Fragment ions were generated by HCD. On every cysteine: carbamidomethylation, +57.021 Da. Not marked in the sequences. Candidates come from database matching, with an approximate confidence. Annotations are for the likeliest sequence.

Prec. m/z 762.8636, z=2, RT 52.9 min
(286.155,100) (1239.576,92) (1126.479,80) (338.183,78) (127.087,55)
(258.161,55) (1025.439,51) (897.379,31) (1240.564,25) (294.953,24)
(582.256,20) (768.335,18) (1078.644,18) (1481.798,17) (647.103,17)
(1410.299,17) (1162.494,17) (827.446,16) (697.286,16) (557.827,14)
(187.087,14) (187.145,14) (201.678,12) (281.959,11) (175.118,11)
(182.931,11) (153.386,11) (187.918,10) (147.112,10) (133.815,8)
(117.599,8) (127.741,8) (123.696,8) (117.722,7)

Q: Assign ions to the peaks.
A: [(175.118, "y1 +R"), (338.183, "y2 +Y"), (582.256, "y4 +ED"), (768.335, "y5 +W"), (897.379, "y6 +E"), (1025.439, "y7 +Q"), (1126.479, "y8 +T"), (1239.576, "y9 +L"), (286.155, "b2 +VW"), (258.161, "a2")]

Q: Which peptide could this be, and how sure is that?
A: {"VWLTQEWEDYR": "99%"}

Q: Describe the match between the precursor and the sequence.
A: With a calculated m/z of 762.8595, the error comes to +5.3 ppm.

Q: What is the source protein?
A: Neuronal acetylcholine receptor subunit beta-2 (CHRNB2, P17787), residues 81 to 91.